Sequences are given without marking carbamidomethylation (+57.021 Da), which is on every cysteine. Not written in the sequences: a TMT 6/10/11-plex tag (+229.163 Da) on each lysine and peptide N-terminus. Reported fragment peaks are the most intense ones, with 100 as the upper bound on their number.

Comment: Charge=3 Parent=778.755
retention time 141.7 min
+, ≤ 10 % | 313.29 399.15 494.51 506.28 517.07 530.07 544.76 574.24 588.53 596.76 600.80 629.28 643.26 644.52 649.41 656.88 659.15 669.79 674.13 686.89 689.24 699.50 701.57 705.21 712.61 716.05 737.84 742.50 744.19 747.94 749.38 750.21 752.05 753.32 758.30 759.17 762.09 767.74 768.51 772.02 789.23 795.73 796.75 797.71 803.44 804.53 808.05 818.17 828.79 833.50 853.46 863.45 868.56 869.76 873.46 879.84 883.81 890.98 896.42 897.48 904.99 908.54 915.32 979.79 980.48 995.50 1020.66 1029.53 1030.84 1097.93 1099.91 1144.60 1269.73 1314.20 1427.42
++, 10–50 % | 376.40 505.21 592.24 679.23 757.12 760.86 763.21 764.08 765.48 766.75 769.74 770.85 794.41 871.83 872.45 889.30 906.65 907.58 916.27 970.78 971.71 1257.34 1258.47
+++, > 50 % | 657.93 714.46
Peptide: ENGADSILDLGLLDSSEK 99%
PTMs: only the fixed ones
Explained intensity: 47%
Bonds covered: 13 of 17
Protein match: E3 ubiquitin-protein ligase UBR5 (Ubr5, Q80TP3)
Taxon: Mus musculus
Observed mass: 2333.243 Da
Assigned peaks: 376.40 (y1+) | 505.21 (y2+) | 506.28 (y2+ M+1) | 530.07 (b3+) | 574.24 (y3-H2O+) | 592.24 (y3+) | 657.93 (b11++) | 679.23 (y4+) | 714.46 (b12++) | 766.75 (y12++) | 794.41 (y5+) | 872.45 (b15++) | 889.30 (y6-H2O+) | 906.65 (b16-H2O++) | 916.27 (b7+) | 1029.53 (b8+) | 1144.60 (b9+) | 1257.34 (b10+) | 1258.47 (b10+ M+1)

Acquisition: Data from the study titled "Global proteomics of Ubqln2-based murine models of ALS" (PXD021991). The study's record names Homo sapiens and Mus musculus. Experimental condition: material: hippocampus; tmt channels: Ubqln2 knockout and wild type littermates mixed; method: TMT10-plex SPS-MS3, Orbitrap Fusion; fraction: 1. The proteins had been digested by trypsin. Fragmentation method: CID. Fragment m/z values are accurate only to about 0.5.